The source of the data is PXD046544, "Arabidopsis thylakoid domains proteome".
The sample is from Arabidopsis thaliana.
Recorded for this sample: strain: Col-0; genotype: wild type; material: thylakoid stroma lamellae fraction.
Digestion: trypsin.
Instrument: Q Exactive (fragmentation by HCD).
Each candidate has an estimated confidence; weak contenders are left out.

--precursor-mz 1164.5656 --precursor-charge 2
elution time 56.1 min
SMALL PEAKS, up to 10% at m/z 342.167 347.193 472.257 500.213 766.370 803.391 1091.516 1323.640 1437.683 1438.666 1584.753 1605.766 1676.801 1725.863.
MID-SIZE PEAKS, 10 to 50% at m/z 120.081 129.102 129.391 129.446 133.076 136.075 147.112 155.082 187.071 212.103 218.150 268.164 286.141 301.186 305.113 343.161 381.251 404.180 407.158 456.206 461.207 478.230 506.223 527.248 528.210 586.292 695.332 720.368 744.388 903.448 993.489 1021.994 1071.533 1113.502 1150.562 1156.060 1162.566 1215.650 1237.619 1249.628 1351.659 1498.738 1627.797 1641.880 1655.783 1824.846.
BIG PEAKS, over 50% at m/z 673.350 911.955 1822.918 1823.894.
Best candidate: no reliable match